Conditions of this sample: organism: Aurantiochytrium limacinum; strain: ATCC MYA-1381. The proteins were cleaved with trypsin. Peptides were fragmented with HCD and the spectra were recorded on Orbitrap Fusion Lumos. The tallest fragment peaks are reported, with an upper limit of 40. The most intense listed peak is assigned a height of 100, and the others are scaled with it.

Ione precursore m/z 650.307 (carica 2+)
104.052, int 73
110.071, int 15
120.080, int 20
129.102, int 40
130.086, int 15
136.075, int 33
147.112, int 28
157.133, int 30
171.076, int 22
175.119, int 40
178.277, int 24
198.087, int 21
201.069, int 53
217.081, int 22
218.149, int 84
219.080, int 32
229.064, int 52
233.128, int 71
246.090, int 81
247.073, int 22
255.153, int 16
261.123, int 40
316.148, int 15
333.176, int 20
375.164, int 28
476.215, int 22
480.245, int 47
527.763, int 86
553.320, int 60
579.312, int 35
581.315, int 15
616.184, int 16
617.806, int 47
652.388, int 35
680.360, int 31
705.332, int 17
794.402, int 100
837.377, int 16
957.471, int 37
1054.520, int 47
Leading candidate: MNPYNTVFDAK
Probability correct: 99%
Calculated mass: 1298.5965 Da | Intensity explained: 67% | Cleavages seen: 9 of 10 | Neutral mass: 1298.599 Da
Interpreted peaks: 104.052 immonium M | 120.080 immonium F | 129.102 y1-H2O | 130.086 y1-NH3 | 136.075 immonium Y | 147.112 y1 | 218.149 y2 | 229.064 b2-NH3 | 233.128 internal PY-CO | 246.090 b2 | 261.123 internal PY | 316.148 y3-NH3 | 333.176 y3 | 375.164 internal NPY | 476.215 internal PYNT | 480.245 y4 | 527.763 y9^2+ | 579.312 y5 | 680.360 y6 | 794.402 y7 | 957.471 y8 | 1054.520 y9